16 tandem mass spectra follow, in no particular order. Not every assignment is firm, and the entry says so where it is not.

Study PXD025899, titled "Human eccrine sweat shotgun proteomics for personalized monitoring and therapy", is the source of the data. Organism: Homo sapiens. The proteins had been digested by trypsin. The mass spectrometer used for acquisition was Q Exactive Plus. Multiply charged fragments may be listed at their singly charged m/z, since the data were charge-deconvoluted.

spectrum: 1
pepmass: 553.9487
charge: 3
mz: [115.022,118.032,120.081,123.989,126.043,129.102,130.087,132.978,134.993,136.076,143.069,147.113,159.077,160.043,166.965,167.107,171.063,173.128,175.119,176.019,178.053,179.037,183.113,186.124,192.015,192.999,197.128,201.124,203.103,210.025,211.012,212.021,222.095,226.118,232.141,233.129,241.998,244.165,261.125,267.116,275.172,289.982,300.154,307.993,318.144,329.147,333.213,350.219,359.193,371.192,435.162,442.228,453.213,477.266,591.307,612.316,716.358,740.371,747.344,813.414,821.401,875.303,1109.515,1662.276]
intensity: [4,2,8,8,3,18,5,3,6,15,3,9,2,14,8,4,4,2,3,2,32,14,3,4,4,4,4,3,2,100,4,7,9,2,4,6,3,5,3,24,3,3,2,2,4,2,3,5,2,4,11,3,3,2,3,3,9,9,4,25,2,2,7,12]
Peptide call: VLHFDQVTENTTGKA
How sure: 0.90
Runners-up: none
Error: -1.3 ppm
Peak labels: 120.081 -> imm F; 201.124 -> y2-17; 275.172 -> y3; 350.219 -> b3; 359.193 -> y4-17; 477.266 -> y5; 591.307 -> y6; 612.316 -> b5; 740.371 -> b6; 821.401 -> y8

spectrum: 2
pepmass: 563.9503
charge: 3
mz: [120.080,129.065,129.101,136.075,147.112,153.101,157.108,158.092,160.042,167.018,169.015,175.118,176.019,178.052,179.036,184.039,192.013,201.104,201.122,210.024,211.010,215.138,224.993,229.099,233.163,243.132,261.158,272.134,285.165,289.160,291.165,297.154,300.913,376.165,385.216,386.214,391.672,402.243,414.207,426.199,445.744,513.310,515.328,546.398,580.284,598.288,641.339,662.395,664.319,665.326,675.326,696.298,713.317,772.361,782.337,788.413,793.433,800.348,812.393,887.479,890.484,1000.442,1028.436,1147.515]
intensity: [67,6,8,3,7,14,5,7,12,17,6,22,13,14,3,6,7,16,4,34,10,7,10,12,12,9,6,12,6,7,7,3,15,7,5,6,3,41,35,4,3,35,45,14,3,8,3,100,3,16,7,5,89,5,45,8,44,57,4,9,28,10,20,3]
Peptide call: RQEPSDSPMFIINR
How sure: 0.99
Runners-up: none
Error: -0.8 ppm
Peak labels: 120.080 -> imm F; 157.108 -> y1-18; 158.092 -> y1-17; 175.118 -> y1; 201.104 -> internal PM-28; 229.099 -> internal PM; 233.163 -> internal FI-28; 261.158 -> internal FI; 272.134 -> y2-17; 285.165 -> b2; 289.160 -> y2; 376.165 -> internal PMF; 385.216 -> y3-17; 386.214 -> a3; 391.672 -> b7-18(2+); 402.243 -> y3; 414.207 -> b3; 445.744 -> y7(2+); 515.328 -> y4; 580.284 -> b5-18; 598.288 -> b5; 662.395 -> y5; 713.317 -> b6; 782.337 -> b7-18; 793.433 -> y6; 800.348 -> b7; 890.484 -> y7; 1000.442 -> a9; 1028.436 -> b9

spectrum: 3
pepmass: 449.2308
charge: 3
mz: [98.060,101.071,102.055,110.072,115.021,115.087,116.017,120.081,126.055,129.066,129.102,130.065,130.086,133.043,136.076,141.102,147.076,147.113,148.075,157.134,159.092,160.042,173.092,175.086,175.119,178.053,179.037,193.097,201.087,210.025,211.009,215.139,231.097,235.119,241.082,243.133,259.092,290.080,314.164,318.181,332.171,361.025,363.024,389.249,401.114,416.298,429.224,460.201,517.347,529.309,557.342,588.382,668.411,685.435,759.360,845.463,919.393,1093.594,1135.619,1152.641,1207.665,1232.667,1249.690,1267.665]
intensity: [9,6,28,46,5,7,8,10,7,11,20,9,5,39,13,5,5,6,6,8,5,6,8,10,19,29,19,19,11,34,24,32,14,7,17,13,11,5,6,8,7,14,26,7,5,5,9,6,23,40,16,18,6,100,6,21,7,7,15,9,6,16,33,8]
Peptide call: LEEEC(cam)PATLRK
How sure: 0.99
Runners-up: none
Error: -0.1 ppm
Peak labels: 102.055 -> imm E; 129.102 -> y1-18; 130.086 -> y1-17; 133.043 -> imm C(cam); 147.113 -> y1; 215.139 -> a2; 243.133 -> b2; 416.298 -> y3; 517.347 -> y4; 588.382 -> y5; 668.411 -> y6-17; 685.435 -> y6; 845.463 -> y7

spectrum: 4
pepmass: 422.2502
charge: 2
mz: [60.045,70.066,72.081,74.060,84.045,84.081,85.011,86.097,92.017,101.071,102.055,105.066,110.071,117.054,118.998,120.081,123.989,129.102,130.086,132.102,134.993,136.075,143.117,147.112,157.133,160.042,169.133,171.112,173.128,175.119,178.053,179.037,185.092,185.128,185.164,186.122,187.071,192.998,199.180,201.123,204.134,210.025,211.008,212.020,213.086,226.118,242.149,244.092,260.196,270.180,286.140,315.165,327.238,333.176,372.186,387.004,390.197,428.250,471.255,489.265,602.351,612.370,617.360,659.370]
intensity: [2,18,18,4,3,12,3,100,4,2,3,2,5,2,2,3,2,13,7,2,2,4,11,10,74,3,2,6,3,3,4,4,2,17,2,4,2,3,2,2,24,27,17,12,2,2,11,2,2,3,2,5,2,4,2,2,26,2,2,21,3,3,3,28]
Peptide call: ALGLVGEGK
How sure: 0.99
Runners-up: none
Error: -0.4 ppm
Peak labels: 72.081 -> imm V; 84.045 -> imm E-18; 84.081 -> imm K-17; 86.097 -> imm L/I; 102.055 -> imm E; 129.102 -> y1-18; 130.086 -> y1-17; 143.117 -> internal LG-28; 147.112 -> y1; 157.133 -> a2; 171.112 -> internal LG; 185.128 -> b2; 186.122 -> y2-18; 187.071 -> internal GE; 204.134 -> y2; 242.149 -> b3; 244.092 -> internal GEG; 270.180 -> internal GLV; 286.140 -> internal VGE; 315.165 -> y3-18; 333.176 -> y3; 372.186 -> y4-18; 390.197 -> y4; 471.255 -> y5-18; 489.265 -> y5; 602.351 -> y6; 659.370 -> y7

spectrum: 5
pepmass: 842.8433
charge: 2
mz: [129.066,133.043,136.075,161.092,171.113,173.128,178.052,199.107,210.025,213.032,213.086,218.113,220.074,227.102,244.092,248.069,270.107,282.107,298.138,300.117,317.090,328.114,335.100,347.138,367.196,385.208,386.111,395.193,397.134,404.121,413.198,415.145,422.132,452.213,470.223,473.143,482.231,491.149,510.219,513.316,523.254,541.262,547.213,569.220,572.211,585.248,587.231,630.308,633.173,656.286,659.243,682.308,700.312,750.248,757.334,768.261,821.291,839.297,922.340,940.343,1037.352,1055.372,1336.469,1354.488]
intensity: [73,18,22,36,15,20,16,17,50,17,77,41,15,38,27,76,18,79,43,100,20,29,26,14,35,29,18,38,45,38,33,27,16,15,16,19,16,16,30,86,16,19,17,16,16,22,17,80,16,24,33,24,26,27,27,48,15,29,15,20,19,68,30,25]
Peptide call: SC(cam)SSSC(cam)VATDPDSIGAA
How sure: 0.99
Runners-up: none
Error: +0.3 ppm
Peak labels: 133.043 -> imm C(cam); 161.092 -> y2; 218.113 -> y3; 220.074 -> a2; 248.069 -> b2; 282.107 -> internal PDS-18; 300.117 -> internal PDS; 317.090 -> b3-18; 328.114 -> internal DPD; 335.100 -> b3; 347.138 -> internal SC(cam)V; 404.121 -> b4-18; 413.198 -> internal PDSI; 415.145 -> internal DPDS; 422.132 -> b4; 470.223 -> internal PDSIG; 491.149 -> b5-18; 541.262 -> internal PDSIGA; 630.308 -> y7; 750.248 -> b7-18; 768.261 -> b7; 821.291 -> b8-18; 839.297 -> b8; 922.340 -> b9-18; 940.343 -> b9; 1037.352 -> b10-18; 1055.372 -> b10; 1336.469 -> b13-18; 1354.488 -> b13

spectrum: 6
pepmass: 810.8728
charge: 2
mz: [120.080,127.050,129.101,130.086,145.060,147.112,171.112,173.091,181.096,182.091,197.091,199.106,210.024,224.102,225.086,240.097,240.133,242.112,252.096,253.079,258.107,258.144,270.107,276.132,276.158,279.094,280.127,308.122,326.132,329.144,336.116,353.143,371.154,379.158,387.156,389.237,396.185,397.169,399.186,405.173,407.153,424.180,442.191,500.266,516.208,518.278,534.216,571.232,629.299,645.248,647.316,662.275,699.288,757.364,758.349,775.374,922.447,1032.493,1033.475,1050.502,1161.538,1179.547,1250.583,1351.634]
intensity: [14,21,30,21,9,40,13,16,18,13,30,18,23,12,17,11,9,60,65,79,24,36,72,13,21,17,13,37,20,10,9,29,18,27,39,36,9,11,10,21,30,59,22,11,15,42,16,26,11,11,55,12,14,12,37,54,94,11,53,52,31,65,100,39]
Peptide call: (cam)-DPTAEQFQEELEK
How sure: 0.55
Runners-up: D(cam)PTAEQFQEELEK, 0.15; another sequence or form, 0.30
Peak labels (top candidate): 120.080 -> imm F; 129.101 -> y1-18; 130.086 -> y1-17; 145.060 -> a1; 147.112 -> y1; 171.112 -> internal PT-28; 173.091 -> internal TA; 181.096 -> internal PT-18; 199.106 -> internal PT; 240.097 -> internal EQ-18; 242.112 -> a2; 252.096 -> b2-18; 258.107 -> internal EQ; 258.144 -> y2-18; 270.107 -> b2; 276.132 -> internal QF; 329.144 -> internal AEQ; 353.143 -> b3-18; 371.154 -> b3; 389.237 -> y3; 399.186 -> internal PTAE; 405.173 -> internal EQF; 424.180 -> b4-18; 442.191 -> b4; 500.266 -> y4-18; 518.278 -> y4; 534.216 -> internal FQEE; 571.232 -> b5; 647.316 -> y5; 699.288 -> b6; 757.364 -> y6-18; 758.349 -> y6-17; 775.374 -> y6; 922.447 -> y7; 1032.493 -> y8-18; 1033.475 -> y8-17; 1050.502 -> y8; 1161.538 -> y9-18; 1179.547 -> y9; 1250.583 -> y10; 1351.634 -> y11

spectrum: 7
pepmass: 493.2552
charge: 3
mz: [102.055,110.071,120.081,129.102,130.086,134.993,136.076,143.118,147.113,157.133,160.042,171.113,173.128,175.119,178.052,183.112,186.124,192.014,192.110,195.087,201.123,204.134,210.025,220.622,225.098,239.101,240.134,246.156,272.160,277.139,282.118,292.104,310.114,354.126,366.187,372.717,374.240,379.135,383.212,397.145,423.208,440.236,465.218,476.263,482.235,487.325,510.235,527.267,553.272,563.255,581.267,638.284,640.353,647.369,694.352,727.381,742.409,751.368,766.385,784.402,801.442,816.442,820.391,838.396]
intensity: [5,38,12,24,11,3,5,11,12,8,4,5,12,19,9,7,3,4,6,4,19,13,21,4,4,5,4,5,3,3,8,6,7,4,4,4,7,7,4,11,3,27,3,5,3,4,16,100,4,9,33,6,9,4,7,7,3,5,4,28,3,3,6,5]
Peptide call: GDHSLAIGSISGHAR
How sure: 0.99
Runners-up: none
Error: +0.3 ppm
Peak labels: 110.071 -> imm H; 143.118 -> internal IG-28; 171.113 -> internal IG; 173.128 -> internal SL-28; 175.119 -> y1; 183.112 -> internal SL-18; 192.110 -> y3(2+); 195.087 -> internal GH; 201.123 -> internal SL; 220.622 -> y4(2+); 225.098 -> internal HS; 246.156 -> y2; 272.160 -> internal SLA; 282.118 -> a3; 292.104 -> b3-18; 310.114 -> b3; 366.187 -> y3-17; 379.135 -> b4-18; 383.212 -> y3; 397.145 -> b4; 423.208 -> y4-17; 440.236 -> y4; 482.235 -> a5; 510.235 -> b5; 527.267 -> y5; 553.272 -> a6; 563.255 -> b6-18; 581.267 -> b6; 640.353 -> y6; 694.352 -> b7; 727.381 -> y7; 751.368 -> b8; 766.385 -> y8-18; 784.402 -> y8; 820.391 -> b9-18; 838.396 -> b9

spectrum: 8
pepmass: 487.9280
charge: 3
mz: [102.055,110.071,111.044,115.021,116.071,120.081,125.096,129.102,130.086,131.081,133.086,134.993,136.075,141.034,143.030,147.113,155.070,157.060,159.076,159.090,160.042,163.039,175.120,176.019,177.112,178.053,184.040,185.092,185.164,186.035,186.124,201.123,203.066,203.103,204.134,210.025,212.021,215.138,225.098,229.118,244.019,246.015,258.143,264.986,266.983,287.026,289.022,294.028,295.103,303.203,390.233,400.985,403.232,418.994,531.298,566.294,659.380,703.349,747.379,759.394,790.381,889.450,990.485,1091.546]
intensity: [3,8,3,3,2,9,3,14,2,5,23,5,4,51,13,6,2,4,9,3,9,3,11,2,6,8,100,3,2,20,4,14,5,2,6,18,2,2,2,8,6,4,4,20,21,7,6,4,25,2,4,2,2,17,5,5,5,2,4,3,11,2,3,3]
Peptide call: TGVITTVSHYLDR
How sure: 0.90
Runners-up: none
Error: -0.1 ppm
Peak labels: 110.071 -> imm H; 131.081 -> a2; 136.075 -> imm Y; 159.076 -> b2; 175.120 -> y1; 258.143 -> b3; 403.232 -> y3; 566.294 -> y4; 703.349 -> y5; 790.381 -> y6; 889.450 -> y7; 990.485 -> y8; 1091.546 -> y9

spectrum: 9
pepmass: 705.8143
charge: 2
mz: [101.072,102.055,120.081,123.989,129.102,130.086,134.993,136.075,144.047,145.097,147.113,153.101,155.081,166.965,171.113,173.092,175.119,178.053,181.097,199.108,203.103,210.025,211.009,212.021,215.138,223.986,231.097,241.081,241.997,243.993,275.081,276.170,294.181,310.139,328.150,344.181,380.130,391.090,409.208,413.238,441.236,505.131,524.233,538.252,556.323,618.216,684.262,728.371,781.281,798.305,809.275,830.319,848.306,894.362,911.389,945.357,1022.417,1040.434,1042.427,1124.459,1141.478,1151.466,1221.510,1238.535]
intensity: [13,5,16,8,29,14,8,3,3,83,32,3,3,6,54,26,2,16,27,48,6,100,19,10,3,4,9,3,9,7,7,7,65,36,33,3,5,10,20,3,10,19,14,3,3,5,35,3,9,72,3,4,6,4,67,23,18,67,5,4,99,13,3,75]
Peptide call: TAPTELNC(cam)DDFK
How sure: 0.99
Runners-up: none
Error: +0.5 ppm
Peak labels: 102.055 -> imm E; 120.081 -> imm F; 129.102 -> y1-18; 130.086 -> y1-17; 145.097 -> a2; 147.113 -> y1; 155.081 -> b2-18; 171.113 -> internal PT-28; 173.092 -> b2; 181.097 -> internal PT-18; 199.108 -> internal PT; 203.103 -> internal TE-28; 231.097 -> internal TE; 275.081 -> internal NC(cam); 276.170 -> y2-18; 294.181 -> y2; 310.139 -> internal PTE-18; 328.150 -> internal PTE; 344.181 -> internal TEL; 391.090 -> internal C(cam)DD; 409.208 -> y3; 441.236 -> internal PTEL; 505.131 -> internal NC(cam)DD; 524.233 -> y4; 684.262 -> y5; 781.281 -> y6-17; 798.305 -> y6; 894.362 -> y7-17; 911.389 -> y7; 1022.417 -> y8-18; 1040.434 -> y8; 1124.459 -> y9-17; 1141.478 -> y9; 1221.510 -> y10-17; 1238.535 -> y10

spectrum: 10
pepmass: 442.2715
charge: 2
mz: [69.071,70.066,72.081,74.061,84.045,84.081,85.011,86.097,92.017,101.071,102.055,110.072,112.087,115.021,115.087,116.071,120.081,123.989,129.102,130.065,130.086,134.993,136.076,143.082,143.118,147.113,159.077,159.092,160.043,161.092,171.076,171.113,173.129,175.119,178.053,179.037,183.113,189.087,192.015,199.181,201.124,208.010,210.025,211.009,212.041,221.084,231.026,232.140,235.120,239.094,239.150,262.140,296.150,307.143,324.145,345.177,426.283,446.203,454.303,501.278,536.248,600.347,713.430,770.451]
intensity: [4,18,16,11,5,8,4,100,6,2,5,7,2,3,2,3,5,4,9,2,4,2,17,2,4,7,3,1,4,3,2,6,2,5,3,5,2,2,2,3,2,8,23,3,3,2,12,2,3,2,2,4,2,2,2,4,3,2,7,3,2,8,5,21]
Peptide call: IGLVRPGTA
How sure: 0.85
Runners-up: another sequence or form, 0.15
Error: -0.3 ppm
Peak labels: 70.066 -> imm P; 72.081 -> imm V; 74.061 -> imm T; 86.097 -> imm L/I; 112.087 -> imm R-17; 143.118 -> a2; 159.077 -> internal GT; 171.113 -> b2; 345.177 -> y4; 426.283 -> internal GLVR; 501.278 -> y5; 600.347 -> y6; 713.430 -> y7; 770.451 -> y8

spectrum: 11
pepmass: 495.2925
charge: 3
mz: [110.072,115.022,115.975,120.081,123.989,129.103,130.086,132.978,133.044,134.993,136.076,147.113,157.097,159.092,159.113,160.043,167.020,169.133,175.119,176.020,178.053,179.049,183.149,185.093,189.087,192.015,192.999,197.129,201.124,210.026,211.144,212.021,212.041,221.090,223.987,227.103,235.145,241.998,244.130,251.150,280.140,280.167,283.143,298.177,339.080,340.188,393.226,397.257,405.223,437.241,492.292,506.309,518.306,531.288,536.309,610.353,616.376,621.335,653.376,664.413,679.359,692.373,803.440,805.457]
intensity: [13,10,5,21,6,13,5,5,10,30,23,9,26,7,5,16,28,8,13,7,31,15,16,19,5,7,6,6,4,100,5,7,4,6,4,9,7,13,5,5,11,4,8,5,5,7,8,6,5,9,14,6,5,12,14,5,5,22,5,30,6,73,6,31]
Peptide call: VPPELVGQPAVHLK
How sure: 0.65
Runners-up: another sequence or form, 0.35
Peak labels: 110.072 -> imm H; 129.103 -> y1-18; 130.086 -> y1-17; 147.113 -> y1; 169.133 -> a2; 197.129 -> b2; 397.257 -> y3; 536.309 -> b5; 664.413 -> y6

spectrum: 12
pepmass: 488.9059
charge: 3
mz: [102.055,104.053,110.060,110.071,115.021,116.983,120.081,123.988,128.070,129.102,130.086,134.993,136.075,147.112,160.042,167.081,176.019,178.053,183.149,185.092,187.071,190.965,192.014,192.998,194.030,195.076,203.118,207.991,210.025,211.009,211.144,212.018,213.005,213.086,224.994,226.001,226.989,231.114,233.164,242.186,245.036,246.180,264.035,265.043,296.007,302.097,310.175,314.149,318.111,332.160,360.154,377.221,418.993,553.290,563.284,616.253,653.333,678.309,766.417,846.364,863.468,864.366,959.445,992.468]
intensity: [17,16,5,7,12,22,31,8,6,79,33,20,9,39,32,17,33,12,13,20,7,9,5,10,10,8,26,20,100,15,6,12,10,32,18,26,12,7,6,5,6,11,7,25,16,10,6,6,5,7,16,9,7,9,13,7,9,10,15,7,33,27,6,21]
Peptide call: (+26)-EGFLKGEDGEMVK
How sure: 0.90
Runners-up: none
Error: -0.5 ppm
Peak labels: 102.055 -> imm E; 104.053 -> imm M; 120.081 -> imm F; 128.070 -> a1; 129.102 -> y1-18; 130.086 -> y1-17; 147.112 -> y1; 185.092 -> a2; 195.076 -> b2-18; 213.086 -> b2; 246.180 -> y2; 302.097 -> internal GED; 318.111 -> internal GEM; 332.160 -> a3; 360.154 -> b3; 377.221 -> y3; 563.284 -> y5; 678.309 -> y6; 846.364 -> y8-18; 864.366 -> y8; 959.445 -> b9; 992.468 -> y9

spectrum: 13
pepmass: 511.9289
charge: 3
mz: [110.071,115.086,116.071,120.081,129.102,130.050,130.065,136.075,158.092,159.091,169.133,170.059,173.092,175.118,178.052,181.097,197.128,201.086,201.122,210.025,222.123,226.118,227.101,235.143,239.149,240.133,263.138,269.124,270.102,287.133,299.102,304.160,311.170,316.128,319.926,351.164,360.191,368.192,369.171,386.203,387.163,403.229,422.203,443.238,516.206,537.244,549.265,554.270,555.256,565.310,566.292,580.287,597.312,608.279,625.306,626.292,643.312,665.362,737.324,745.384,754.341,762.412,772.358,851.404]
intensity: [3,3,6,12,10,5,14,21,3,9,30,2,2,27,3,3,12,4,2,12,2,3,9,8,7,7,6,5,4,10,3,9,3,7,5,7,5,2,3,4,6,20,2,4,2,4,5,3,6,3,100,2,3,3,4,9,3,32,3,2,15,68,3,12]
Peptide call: QKWEAEPVYVQ(deam)R
How sure: 0.99
Runners-up: none
Error: +1.6 ppm
Peak labels: 120.081 -> b2-18(2+); 136.075 -> imm Y; 158.092 -> y1-17; 159.091 -> imm W; 169.133 -> internal PV-28; 173.092 -> internal EA-28; 175.118 -> y1; 197.128 -> internal PV; 201.086 -> internal EA; 222.123 -> b3(2+); 227.101 -> internal EP; 235.143 -> internal VY-28; 239.149 -> b2-18; 240.133 -> b2-17; 263.138 -> internal VY; 287.133 -> y2-17; 304.160 -> y2; 316.128 -> internal WE; 360.191 -> internal PVY; 386.203 -> y3-17; 387.163 -> internal WEA; 403.229 -> y3; 443.238 -> b3; 516.206 -> internal WEAE; 549.265 -> y4-17; 554.270 -> b4-18; 555.256 -> b4-17; 566.292 -> y4; 625.306 -> b5-18; 626.292 -> b5-17; 643.312 -> b5; 665.362 -> y5; 745.384 -> y6-17; 762.412 -> y6; 772.358 -> b6; 851.404 -> b7-18

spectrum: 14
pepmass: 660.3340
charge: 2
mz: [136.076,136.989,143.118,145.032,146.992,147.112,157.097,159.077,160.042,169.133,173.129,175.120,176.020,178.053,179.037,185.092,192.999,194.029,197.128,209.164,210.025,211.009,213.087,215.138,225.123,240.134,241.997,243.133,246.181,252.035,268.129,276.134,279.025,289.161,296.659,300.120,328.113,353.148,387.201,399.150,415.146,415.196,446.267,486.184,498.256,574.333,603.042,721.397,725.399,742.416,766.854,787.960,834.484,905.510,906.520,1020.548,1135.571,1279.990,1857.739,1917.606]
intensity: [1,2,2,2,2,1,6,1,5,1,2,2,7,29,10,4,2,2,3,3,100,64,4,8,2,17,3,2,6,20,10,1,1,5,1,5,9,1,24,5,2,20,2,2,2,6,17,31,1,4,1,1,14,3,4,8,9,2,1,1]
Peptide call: SPDDAIFQSLAR
How sure: 0.99
Runners-up: none
Error: +1.3 ppm
Peak labels: 157.097 -> a2; 175.120 -> y1; 185.092 -> b2; 300.120 -> b3; 415.146 -> b4; 446.267 -> y4; 486.184 -> b5; 574.333 -> y5; 721.397 -> y6; 834.484 -> y7; 905.510 -> y8; 1020.548 -> y9; 1135.571 -> y10

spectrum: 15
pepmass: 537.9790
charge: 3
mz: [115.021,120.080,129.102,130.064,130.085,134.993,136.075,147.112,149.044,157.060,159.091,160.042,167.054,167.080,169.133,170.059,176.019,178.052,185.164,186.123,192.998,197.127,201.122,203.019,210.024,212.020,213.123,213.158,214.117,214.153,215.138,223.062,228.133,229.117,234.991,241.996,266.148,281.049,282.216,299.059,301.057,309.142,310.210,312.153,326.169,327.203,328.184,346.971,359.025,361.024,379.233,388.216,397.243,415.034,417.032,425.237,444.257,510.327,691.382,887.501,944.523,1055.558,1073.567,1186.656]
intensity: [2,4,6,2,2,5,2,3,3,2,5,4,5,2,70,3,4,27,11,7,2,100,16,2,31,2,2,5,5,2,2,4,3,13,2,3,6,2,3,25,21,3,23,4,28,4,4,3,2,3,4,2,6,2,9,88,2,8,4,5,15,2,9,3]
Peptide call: VLNVIEGPVFRPGSK
How sure: 0.90
Runners-up: none
Error: +0.5 ppm
Peak labels: 120.080 -> imm F; 129.102 -> y1-18; 130.085 -> y1-17; 147.112 -> y1; 185.164 -> a2; 213.158 -> b2; 327.203 -> b3; 388.216 -> y4; 444.257 -> y8(2+); 691.382 -> y6; 887.501 -> y8; 944.523 -> y9; 1055.558 -> y10-18; 1073.567 -> y10; 1186.656 -> y11

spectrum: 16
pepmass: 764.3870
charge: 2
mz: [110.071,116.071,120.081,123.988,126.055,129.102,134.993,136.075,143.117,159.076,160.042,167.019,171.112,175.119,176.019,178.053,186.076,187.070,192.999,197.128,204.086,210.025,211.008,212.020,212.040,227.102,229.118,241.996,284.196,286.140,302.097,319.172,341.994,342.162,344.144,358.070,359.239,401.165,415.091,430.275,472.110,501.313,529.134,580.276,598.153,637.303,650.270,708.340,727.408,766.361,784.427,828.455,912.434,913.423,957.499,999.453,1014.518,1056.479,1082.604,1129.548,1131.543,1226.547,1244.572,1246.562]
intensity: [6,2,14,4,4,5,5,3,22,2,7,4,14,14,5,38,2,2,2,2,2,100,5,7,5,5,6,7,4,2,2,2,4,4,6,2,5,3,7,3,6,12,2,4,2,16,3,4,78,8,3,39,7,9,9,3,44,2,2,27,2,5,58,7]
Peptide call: GLIDDGETPEAAALR
How sure: 0.99
Runners-up: none
Error: +1.2 ppm
Peak labels: 143.117 -> a2; 159.076 -> internal GE-28; 171.112 -> b2; 175.119 -> y1; 187.070 -> internal GE; 227.102 -> internal PE; 229.118 -> internal ID; 284.196 -> b3; 302.097 -> internal DGE; 344.144 -> internal IDD; 359.239 -> y3; 401.165 -> internal IDDG; 430.275 -> y4; 501.313 -> y5; 727.408 -> y7; 828.455 -> y8; 957.499 -> y9; 1014.518 -> y10; 1129.548 -> y11; 1244.572 -> y12